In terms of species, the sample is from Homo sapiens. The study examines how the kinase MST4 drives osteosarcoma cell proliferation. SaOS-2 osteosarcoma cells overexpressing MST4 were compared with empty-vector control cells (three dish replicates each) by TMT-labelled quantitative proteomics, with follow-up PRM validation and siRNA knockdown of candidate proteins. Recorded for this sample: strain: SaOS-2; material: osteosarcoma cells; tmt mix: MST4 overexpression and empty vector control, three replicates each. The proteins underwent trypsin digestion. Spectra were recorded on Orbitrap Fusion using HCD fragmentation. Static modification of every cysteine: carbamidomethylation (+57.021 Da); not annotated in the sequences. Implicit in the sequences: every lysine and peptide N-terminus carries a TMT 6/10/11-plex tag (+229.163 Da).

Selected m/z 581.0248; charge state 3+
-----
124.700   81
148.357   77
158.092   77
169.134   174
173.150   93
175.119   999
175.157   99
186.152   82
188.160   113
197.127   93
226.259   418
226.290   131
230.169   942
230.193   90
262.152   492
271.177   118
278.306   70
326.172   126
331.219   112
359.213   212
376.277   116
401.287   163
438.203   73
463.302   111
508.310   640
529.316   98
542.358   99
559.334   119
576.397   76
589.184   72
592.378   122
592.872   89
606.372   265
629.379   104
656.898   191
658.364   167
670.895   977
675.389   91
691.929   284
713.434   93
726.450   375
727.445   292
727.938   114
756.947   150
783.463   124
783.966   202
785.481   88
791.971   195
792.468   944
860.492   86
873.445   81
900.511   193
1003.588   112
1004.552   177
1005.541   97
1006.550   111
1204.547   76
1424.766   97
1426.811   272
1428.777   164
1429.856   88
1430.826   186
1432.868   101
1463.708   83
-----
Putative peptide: EGLEKPVEIIR
Estimated confidence: 99%
Calculated monoisotopic mass: 1740.0551 Da
Share of listed intensity explained: 44%
Bonds covered: 7 of 10
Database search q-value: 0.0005
Organism: Homo sapiens
Identified fragments: 175.12: y1 | 670.90: b8^2+ | 230.17: cleaved tag | 508.31: b5^2+ | 726.45: y6 | 691.93: y10^2+ | 606.37: b7^2+ | 359.21: b1 | 658.36: b4 | 401.29: y3 | 326.17: internal PVE | 271.18: y2-NH3 | 331.22: a1 | 542.36: y7^2+ | 529.32: b3 | 158.09: y1-NH3